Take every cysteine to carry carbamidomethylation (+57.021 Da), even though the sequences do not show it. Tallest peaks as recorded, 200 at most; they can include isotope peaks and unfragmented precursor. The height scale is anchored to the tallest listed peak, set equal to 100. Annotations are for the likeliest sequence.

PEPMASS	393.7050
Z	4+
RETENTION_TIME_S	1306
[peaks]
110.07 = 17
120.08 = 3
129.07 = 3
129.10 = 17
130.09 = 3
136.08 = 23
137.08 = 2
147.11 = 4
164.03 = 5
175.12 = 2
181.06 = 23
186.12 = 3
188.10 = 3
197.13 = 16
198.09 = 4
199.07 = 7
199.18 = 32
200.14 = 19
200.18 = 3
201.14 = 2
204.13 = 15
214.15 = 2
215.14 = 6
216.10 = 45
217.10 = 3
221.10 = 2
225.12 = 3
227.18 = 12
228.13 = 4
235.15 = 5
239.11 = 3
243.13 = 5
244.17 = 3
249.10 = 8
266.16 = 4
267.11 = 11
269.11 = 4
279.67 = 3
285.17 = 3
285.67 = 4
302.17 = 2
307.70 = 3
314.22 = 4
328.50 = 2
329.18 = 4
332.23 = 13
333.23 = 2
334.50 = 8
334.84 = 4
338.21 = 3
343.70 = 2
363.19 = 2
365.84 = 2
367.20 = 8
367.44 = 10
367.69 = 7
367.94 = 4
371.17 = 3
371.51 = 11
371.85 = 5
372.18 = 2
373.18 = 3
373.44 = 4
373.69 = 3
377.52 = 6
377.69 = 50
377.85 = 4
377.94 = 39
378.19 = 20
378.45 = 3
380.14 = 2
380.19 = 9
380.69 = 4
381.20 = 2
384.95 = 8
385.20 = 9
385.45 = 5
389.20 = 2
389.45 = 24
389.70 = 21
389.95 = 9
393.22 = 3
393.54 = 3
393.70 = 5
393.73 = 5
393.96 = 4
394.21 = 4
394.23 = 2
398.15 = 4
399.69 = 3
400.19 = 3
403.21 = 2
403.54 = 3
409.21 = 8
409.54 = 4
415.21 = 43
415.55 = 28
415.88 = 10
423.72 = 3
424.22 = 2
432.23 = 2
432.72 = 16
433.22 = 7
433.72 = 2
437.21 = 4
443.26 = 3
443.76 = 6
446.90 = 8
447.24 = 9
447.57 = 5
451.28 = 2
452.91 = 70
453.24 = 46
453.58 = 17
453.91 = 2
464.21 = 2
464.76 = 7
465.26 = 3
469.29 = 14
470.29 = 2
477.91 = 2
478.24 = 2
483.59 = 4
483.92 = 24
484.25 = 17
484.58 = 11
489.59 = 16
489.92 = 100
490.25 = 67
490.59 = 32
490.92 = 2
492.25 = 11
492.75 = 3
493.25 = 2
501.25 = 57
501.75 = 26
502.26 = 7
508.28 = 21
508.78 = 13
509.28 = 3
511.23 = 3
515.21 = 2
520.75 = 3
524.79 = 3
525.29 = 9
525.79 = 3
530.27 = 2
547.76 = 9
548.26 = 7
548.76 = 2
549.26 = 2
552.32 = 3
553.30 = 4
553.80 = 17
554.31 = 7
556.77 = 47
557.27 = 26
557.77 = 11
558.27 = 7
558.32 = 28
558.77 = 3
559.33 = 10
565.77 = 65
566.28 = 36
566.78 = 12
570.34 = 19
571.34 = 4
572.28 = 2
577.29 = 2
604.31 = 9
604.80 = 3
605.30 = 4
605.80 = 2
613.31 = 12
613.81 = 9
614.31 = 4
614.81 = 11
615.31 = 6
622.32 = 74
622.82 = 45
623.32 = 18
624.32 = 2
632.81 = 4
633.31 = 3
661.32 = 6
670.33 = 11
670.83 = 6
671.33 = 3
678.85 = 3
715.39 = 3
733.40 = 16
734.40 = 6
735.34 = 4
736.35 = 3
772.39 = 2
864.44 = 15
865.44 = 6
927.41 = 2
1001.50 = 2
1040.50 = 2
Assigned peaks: y(1) = 147.11 | y(2) = 204.13 | y(3) = 332.23 | y(4) = 469.29 | y(4)++ = 235.15 | y(5) = 570.34 | y(5)++ = 285.67 | y(6) = 733.40 | y(6)++ = 367.20 | y(7) = 864.44 | y(7)++ = 432.72 | y(8) = 1001.50 | y(8)++ = 501.25 | y(8)+++ = 334.50 | y(9)++ = 565.77 | y(9)+++ = 377.52 | y(10)++ = 622.32 | y(10)+++ = 415.21 | y(11)++ = 678.85 | y(11)+++ = 452.91 | b(2) = 216.10 | b(3) = 329.18 | y(1)-H2O = 129.10 | y(1)-NH3 = 130.09 | y(2)-H2O = 186.12 | y(3)-H2O = 314.22 | y(4)-H2O = 451.28 | y(5)-H2O = 552.32 | y(6)-H2O = 715.39 | y(7)-H2O++ = 423.72 | y(8)-H2O++ = 492.25 | y(9)-H2O++ = 556.77 | y(10)-H2O++ = 613.31 | b(2)-H2O = 198.09 | b(2)-NH3 = 199.07 | b(5)-H2O = 553.30 | a(2) = 188.10 | precursor-H2O++++ = 389.20 | precursor-NH3++++ = 389.45 | internal LL-CO = 199.18 | internal LE-CO = 215.14 | internal TH-H2O = 221.10 | internal LE-H2O = 225.12 | internal LL = 227.18 | internal TH = 239.11 | internal LE = 243.13 | internal EH-H2O = 249.10 | internal HK = 266.16 | internal EH = 267.11 | internal HM = 269.11 | internal EHM-H2O = 380.14 | internal LEH = 380.19 | internal EHM = 398.15 | internal LEHM = 511.23 | internal YTHK = 530.27 | imm(H) = 110.07 | imm(Y) = 136.08 | imm(Y) iso1 = 137.08 | internal LL-CO iso1 = 200.18 | b(2) iso1 = 217.10 | y(3) iso1 = 333.23 | y(8)+++ iso1 = 334.84 | y(9)+++ iso1 = 377.85 | internal LEH iso1 = 381.20 | precursor-NH3++++ iso1 = 389.70 | precursor-NH3++++ iso2 = 389.95 | y(10)+++ iso1 = 415.55 | y(10)+++ iso2 = 415.88 | y(7)-H2O++ iso1 = 424.22 | y(7)++ iso1 = 433.22 | y(7)++ iso2 = 433.72 | y(11)+++ iso1 = 453.24 | y(11)+++ iso2 = 453.58 | y(11)+++ iso3 = 453.91 | y(4) iso1 = 470.29 | y(8)-H2O++ iso1 = 492.75 | y(8)-H2O++ iso2 = 493.25 | y(8)++ iso1 = 501.75 | y(8)++ iso2 = 502.26 | y(9)-H2O++ iso1 = 557.27 | y(9)-H2O++ iso2 = 557.77 | y(9)-H2O++ iso3 = 558.27 | y(9)++ iso1 = 566.28 | y(9)++ iso2 = 566.78 | y(5) iso1 = 571.34 | y(10)-H2O++ iso1 = 613.81 | y(10)-H2O++ iso2 = 614.31 | y(10)++ iso1 = 622.82 | y(10)++ iso2 = 623.32 | y(6) iso1 = 734.40 | y(7) iso1 = 865.44
Best candidate: SQLLEHMYTHKGK
Assignment confidence: 99%
Modifications: none | Chemical formula: C69H110N20O20S | Theoretical neutral mass: 1570.7926 Da | Intensity explained: 57% | Cleavages seen: 11 of 12 | Measured neutral mass: 1570.791 Da

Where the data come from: Fragmented by HCD. These are synthetic peptides, not a digest.